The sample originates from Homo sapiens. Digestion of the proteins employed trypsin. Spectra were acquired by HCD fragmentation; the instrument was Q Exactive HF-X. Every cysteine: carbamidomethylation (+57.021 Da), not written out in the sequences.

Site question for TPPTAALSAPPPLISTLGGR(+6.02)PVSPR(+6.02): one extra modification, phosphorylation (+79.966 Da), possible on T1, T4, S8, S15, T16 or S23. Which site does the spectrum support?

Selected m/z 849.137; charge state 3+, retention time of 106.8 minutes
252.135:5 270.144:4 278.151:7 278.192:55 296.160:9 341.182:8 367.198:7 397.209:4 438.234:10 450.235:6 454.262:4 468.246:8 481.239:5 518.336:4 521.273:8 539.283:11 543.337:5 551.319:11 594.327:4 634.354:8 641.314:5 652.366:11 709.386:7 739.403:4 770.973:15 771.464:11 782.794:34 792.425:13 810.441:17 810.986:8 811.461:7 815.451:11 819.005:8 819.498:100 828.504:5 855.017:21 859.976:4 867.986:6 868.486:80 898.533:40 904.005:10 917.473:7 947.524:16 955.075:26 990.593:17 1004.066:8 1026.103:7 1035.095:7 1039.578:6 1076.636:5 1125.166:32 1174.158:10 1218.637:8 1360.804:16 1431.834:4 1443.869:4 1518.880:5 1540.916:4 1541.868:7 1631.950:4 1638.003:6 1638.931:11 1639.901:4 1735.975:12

The peptide is TPPTAALSAPPPLISTLGGR(+6.02)PVS(+79.97)PR(+6.02); the site is S23. Modification at S23 explains y5 at 641.314 and y8 at 917.473; modification at T16 does not. With the modification on S23 there is a fit to y5 at 641.314 and y8 at 917.473; with it on S15 there is not. On the basis of b9 at 810.441, y16²⁺ at 868.486 and y16 at 1735.975, the site that fits is S23, not S8.

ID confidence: 0.99
Annotated peaks: internal-PTA-H2O at 252.135, internal-PTA at 270.144, b3-H2O at 278.151, y2 at 278.192, b3 at 296.160, internal-PTAA at 341.182, internal-PPTA at 367.198, b4 at 397.209, internal-PPTAA at 438.234, b5-H2O at 450.235, b5 at 468.246, internal-PPPLI at 518.336, b6-H2O at 521.273, b6 at 539.283, y5-H3PO4 at 543.337, internal-PPTAAL at 551.319, b7-H2O at 634.354, y5 at 641.314, b7 at 652.366, b8 at 739.403, y15-H3PO4²⁺ at 770.973, b9-H2O at 792.425, b9 at 810.441, y15-NH3²⁺ at 811.461, y24³⁺ at 815.451, y8-H3PO4 at 819.498, y17-H3PO4²⁺ at 855.017, y16-NH3²⁺ at 859.976, y16²⁺ at 868.486, y18-H3PO4²⁺ at 898.533, y17²⁺ at 904.005, y8 at 917.473, y18²⁺ at 947.524, y19-H3PO4²⁺ at 955.075, y20-H3PO4²⁺ at 990.593, y19²⁺ at 1004.066, y21-H3PO4²⁺ at 1026.103, y20²⁺ at 1039.578, y22-H3PO4²⁺ at 1076.636, y23-H3PO4²⁺ at 1125.166, y23²⁺ at 1174.158, y11 at 1218.637, y14-H3PO4 at 1443.869, y15-H3PO4 at 1540.916, y14 at 1541.868, y16-H3PO4 at 1638.003, y15 at 1638.931, y16 at 1735.975